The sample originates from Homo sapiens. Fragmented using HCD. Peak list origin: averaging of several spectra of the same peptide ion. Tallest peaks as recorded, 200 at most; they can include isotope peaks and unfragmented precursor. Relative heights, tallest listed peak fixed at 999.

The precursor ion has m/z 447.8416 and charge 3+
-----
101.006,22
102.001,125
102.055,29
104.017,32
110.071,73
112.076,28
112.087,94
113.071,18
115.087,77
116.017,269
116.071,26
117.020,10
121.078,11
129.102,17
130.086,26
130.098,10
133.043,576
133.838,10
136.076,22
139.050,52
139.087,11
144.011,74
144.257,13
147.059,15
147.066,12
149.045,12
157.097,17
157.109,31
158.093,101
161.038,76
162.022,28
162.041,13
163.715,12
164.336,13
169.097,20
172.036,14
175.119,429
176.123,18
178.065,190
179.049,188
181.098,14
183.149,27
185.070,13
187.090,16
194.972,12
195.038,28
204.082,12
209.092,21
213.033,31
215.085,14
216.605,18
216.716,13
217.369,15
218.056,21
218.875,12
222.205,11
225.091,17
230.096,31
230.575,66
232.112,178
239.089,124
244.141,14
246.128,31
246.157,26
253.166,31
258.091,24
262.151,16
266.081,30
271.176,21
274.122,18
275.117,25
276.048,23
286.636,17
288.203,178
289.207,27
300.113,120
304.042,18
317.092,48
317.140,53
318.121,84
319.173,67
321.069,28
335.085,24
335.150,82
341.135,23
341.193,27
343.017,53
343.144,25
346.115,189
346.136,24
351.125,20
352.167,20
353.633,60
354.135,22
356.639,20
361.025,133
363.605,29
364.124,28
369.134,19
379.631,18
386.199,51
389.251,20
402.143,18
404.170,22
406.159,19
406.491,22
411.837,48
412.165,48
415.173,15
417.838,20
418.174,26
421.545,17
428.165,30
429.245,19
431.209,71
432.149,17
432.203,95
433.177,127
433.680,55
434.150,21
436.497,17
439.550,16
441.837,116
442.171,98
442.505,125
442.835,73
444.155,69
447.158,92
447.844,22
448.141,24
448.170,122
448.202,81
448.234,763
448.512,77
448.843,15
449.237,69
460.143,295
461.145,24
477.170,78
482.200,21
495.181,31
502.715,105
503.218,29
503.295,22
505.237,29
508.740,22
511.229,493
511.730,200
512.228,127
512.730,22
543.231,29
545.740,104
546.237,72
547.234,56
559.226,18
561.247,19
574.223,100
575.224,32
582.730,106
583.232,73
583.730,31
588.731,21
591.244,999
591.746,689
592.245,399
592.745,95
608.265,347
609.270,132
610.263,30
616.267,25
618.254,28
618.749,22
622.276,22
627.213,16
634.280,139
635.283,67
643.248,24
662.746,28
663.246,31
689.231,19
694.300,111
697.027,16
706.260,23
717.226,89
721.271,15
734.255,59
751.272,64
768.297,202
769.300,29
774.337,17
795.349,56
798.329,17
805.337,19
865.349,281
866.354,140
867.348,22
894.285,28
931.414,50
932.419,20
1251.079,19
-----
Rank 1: C[Carbamidomethyl]C[Carbamidomethyl]RPC[Carbamidomethyl]C[Carbamidomethyl]C[Carbamidomethyl]LR (near certain)
Molecular formula: C48H84N20O15S5
Intensity explained: 56%
Bonds covered: 8 of 8
Stretches of unproven order: none
Ion assignments:
imm R-NH3 112.09
a1 133.04
y1-H2O 157.11
y1-NH3 158.09
y1 175.12
y1 iso1 176.12
int PC[Carbamidomethyl]-CO 230.10
b3-NH3²⁺ 230.58
b3²⁺ 239.09
int C[Carbamidomethyl]L-CO 246.13
int PC[Carbamidomethyl] 258.09
y2-NH3 271.18
int C[Carbamidomethyl]L 274.12
y2 288.20
y2 iso1 289.21
int C[Carbamidomethyl]R 317.14
b2 321.07
y3-NH3 431.21
y6²⁺ 433.18
y6²⁺ iso1 433.68
int C[Carbamidomethyl]C[Carbamidomethyl]L 434.15
precursor-H2O³⁺ 441.84
precursor-H2O³⁺ iso1 442.17
precursor-H2O³⁺ iso2 442.51
precursor-H2O³⁺ iso3 442.84
precursor³⁺ 447.84
b3-NH3 460.14
b3-NH3 iso1 461.15
b3 477.17
y7-NH3²⁺ 502.72
y7-NH3²⁺ iso1 503.22
y7²⁺ 511.23
y7²⁺ iso1 511.73
y7²⁺ iso2 512.23
y7²⁺ iso3 512.73
a4 546.24
b4 574.22
b4 iso1 575.22
y8-NH3²⁺ 582.73
y8-NH3²⁺ iso1 583.23
y8-NH3²⁺ iso2 583.73
y8²⁺ 591.24
y8²⁺ iso1 591.75
y8²⁺ iso2 592.25
y8²⁺ iso3 592.75
y4 608.27
y4 iso1 609.27
y4 iso2 610.26
a5 706.26
b5-NH3 717.23
b5 734.26
y5-NH3 751.27
y5 768.30
y5 iso1 769.30
y6 865.35
y6 iso1 866.35
y6 iso2 867.35
b6 894.29